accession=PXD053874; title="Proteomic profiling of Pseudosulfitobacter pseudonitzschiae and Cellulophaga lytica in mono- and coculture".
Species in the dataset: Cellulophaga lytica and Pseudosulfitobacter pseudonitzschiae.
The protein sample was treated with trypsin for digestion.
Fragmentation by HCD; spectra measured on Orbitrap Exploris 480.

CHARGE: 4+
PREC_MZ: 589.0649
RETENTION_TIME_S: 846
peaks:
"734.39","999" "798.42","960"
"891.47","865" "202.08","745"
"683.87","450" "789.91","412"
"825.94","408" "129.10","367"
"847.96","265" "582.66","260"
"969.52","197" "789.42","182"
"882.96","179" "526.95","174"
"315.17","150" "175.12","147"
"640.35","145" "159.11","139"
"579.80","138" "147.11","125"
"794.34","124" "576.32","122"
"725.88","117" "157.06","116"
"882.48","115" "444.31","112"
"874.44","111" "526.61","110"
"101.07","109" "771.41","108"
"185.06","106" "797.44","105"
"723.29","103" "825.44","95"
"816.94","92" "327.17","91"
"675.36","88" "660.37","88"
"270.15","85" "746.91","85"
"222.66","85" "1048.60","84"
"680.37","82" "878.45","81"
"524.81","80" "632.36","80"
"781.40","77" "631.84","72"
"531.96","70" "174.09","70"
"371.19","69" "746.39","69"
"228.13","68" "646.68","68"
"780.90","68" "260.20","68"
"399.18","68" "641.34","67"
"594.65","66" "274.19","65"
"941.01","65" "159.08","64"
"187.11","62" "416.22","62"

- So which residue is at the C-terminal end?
  It is arginine (R).

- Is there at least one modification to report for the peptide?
  No, there is none to report.

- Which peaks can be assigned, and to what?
  101.07 = immonium Q | 159.08 = int(TG) | 159.11 = int(VS-CO) | 174.09 = a2 | 175.12 = y1 | 185.06 = b2-NH3 | 187.11 = int(VS) | 202.08 = b2 | 222.66 = y3^2+ | 228.13 = int(NL) | 315.17 = b3 | 416.22 = b4 | 444.31 = y3 | 576.32 = y9^2+ | 594.65 = y15^3+ | 631.84 = y10-NH3^2+ | 640.35 = y10^2+ | 646.68 = y17^3+ | 675.36 = y11-NH3^2+ | 680.37 = y18^3+ | 683.87 = y11^2+ | 725.88 = y12-NH3^2+ | 734.39 = y12^2+ | 789.42 = y13-H2O^2+ | 789.91 = y13-NH3^2+ | 798.42 = y13^2+ | 847.96 = y14^2+ | 882.48 = y15-H2O^2+ | 882.96 = y15-NH3^2+ | 891.47 = y15^2+ | 941.01 = y16^2+ | 969.52 = y17^2+

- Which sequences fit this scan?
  {"SNLTGVSVQTSQNNVHKDIRR": 0.99}

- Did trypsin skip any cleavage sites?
  Missed sites: 2, after K17 and R20.